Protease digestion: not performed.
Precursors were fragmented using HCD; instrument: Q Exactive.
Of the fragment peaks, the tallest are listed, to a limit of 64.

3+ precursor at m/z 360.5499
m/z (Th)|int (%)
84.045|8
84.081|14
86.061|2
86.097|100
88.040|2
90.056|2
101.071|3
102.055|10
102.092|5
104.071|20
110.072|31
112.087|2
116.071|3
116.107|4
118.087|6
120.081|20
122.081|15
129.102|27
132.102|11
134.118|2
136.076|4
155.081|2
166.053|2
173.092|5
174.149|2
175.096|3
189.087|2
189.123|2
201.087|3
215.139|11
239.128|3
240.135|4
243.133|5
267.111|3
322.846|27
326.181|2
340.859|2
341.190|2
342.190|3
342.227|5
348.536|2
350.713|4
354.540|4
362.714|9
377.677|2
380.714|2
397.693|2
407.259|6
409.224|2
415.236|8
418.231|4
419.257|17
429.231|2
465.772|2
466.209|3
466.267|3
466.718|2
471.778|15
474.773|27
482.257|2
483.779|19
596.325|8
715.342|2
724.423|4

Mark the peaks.
132.102  y1
189.123  y2
326.181  y3
596.325  y5
724.423  y6
362.714  y6++
419.257  y7++
483.779  y8++
243.133  b2
474.773  b8++
465.772  b8-H2O++
215.139  a2
354.540  precursor-H2O+++
84.045  imm E-H2O
84.081  imm K-NH3
86.097  imm L/I
102.055  imm E
110.072  imm H
112.087  imm R-NH3

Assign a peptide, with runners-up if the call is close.
IELKNRHGL - 0.99

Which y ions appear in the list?
y1, y2, y3, y5, y6, y7 and y8.

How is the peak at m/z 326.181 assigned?
That's y3 at m/z 326.181, in other words the last 3 residues (HGL), charge 1+.

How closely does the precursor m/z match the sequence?
The m/z calculates to 360.5489, so the error is +2.9 ppm.

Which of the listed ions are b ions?
b2 and b8.